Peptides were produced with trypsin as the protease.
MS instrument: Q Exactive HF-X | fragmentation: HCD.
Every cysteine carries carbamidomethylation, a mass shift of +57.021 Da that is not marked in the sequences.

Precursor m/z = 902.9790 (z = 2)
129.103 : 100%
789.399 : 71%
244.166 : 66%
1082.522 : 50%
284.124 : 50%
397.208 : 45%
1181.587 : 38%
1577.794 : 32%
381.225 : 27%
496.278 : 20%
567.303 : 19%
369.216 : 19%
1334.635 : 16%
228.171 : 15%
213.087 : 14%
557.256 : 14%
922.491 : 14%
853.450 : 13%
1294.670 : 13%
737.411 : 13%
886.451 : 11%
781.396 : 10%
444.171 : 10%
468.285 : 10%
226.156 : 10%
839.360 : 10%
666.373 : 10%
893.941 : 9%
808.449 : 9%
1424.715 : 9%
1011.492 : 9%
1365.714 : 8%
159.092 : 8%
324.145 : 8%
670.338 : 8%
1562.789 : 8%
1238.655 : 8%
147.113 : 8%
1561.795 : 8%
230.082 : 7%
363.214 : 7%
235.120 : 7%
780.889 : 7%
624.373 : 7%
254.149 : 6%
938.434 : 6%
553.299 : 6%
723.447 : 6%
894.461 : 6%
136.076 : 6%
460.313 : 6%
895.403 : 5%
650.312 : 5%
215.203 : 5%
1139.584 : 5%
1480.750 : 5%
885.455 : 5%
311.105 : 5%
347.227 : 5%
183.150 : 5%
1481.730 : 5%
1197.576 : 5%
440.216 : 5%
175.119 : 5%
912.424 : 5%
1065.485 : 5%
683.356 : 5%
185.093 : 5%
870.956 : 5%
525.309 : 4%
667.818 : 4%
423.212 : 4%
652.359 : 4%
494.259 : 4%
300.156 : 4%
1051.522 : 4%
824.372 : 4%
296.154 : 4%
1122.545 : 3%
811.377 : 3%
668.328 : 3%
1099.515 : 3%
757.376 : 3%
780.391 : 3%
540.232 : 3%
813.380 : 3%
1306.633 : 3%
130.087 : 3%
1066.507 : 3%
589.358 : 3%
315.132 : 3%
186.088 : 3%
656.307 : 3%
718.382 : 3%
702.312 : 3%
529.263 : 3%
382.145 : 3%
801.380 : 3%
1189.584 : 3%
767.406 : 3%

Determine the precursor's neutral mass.
A neutral mass of 1803.943 Da follows from (m/z − 1.00728) × 2.

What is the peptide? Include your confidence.
#1 VKPDALVCNAAVWHPK: 0.99

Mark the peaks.
  147.113 y1
  244.166 y2
  381.225 y3
  567.303 y4
  666.373 y5
  737.411 y6
  808.449 y7
  922.491 y8
  1082.522 y9
  1181.587 y10
  1294.670 y11
  1365.714 y12
  683.356 y12^2
  1480.750 y13
  1577.794 y14
  789.399 y14^2
  853.450 y15^2
  228.171 b2
  624.373 b6
  723.447 b7
  1139.584 b11
  1238.655 b12
  1561.795 b14
  781.396 b14^2
  129.103 y1-18
  130.087 y1-17
  226.156 y2-18
  363.214 y3-18
  1065.485 y9-17
  780.391 y14-18^2
  780.889 y14-17^2
  494.259 b5-17
  1051.522 b10-17
  894.461 parent-17^2
  185.093 PD-28 internal
  186.088 NA internal
  213.087 PD internal
  235.120 HP internal
  284.124 PDA internal
  300.156 DAL internal
  324.145 WH internal
  397.208 PDAL internal
  423.212 VWH internal
  496.278 PDALV internal
  656.307 PDALVC internal
  159.092 imm(W)
  1562.789 b14 isotope

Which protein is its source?
protochlorophyllide reductase (POR, D8LBZ8), residues 166 to 181.